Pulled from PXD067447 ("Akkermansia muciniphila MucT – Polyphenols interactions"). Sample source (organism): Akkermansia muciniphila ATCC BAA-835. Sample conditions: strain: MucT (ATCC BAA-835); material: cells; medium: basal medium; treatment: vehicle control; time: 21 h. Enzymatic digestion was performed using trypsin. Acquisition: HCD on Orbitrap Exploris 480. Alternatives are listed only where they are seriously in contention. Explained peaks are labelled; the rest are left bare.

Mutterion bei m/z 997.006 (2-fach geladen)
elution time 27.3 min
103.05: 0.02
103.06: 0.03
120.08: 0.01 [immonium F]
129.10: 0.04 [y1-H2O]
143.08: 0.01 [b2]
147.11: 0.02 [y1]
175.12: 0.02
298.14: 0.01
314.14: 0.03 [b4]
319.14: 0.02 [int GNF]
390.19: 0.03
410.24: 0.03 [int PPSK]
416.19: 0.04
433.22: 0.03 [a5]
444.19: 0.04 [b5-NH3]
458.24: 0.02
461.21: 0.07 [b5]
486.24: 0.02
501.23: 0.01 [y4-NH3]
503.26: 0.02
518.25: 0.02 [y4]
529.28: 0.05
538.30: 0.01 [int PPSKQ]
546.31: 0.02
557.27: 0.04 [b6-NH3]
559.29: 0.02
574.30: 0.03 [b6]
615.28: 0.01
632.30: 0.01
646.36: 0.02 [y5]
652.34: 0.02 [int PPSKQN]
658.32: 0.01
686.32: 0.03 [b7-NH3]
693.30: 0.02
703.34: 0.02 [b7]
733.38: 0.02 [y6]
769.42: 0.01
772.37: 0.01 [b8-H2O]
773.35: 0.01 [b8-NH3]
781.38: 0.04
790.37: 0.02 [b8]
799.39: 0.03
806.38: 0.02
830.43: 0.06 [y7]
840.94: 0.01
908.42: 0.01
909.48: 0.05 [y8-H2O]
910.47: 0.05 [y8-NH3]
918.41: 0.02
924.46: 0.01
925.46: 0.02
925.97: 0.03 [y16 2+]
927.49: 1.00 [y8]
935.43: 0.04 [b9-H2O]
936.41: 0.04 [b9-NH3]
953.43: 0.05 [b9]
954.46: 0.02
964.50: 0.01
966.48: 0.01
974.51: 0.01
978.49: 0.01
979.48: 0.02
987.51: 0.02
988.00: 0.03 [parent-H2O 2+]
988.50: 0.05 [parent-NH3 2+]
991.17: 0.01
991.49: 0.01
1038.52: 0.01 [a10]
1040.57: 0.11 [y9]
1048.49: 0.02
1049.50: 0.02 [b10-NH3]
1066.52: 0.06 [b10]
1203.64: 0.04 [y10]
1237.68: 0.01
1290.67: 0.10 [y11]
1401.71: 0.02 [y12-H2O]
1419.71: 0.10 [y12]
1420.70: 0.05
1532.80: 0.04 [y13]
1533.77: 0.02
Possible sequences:
* AAGNFIESYIPPSKQNEK (very strong, 99%)
Formula: C89H137N23O29 | Calculated monoisotopic mass: 1991.9953 Da | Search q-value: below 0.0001 | Protein match: TPR repeat-containing protein (Amuc_1776, B2UMN8) | Position in protein: 499-516 | Precursor neutral mass: 1991.997 Da